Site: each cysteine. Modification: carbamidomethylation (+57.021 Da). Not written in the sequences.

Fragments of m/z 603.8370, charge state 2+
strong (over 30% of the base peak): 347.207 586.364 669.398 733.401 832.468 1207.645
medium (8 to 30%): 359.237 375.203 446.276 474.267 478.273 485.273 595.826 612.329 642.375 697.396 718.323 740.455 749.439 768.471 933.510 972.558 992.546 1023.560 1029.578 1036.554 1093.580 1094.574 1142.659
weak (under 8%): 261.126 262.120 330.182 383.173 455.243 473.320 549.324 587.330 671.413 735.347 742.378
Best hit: LGGFVM[+15.9949]NILAR, secure
Modified residues: oxidation on M6
Chemical formula: C54H91N15O14S
Calculated mass: 1205.6591 Da
Error: +0.3 ppm
Share of listed intensity explained: 65%
Backbone bonds with an ion: 7 of 10
From protein: Symplekin (Sympk, Q80X82)
Residues: 1012-1022
Measured neutral mass: 1205.659 Da
Order not fixed by the main ion series: G3-F4, L9-R11
Assigned peaks:
m/z 262.120: int GGF
m/z 347.207: a4
m/z 359.237: y3
m/z 375.203: b4
m/z 446.276: a5
m/z 474.267: b5
m/z 586.364: y5
m/z 669.398: y6-CH4SO
m/z 718.323: b7-NH3
m/z 733.401: y6
m/z 735.347: b7
m/z 768.471: y7-CH4SO
m/z 832.468: y7
m/z 972.558: y9-CH4SO
m/z 1029.578: y10-CH4SO
m/z 1036.554: y9
m/z 1093.580: y10
m/z 1094.574: y10 isotope

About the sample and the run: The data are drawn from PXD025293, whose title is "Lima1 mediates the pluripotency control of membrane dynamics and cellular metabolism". Species: Mus musculus. The study examines the role of Lima1 in mouse embryos and pluripotent stem cells, including its control by the naive pluripotency circuit and its function in membrane blebbing and mitochondrial energetics. This proteomics dataset identifies potential Lima1 interactors by proximity-dependent biotinylation followed by enrichment of biotinylated peptides. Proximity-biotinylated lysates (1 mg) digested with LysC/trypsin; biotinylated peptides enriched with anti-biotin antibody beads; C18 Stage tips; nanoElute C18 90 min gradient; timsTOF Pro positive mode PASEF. Experimental condition: treatment: proximity-dependent biotinylation of Lima1 interactors; extract: anti-biotin antibody enrichment of biotinylated peptides. Digestion enzyme: trypsin. Spectra were acquired on timsTOF Pro. Charge deconvolution was applied to those fragments whose charge was readable.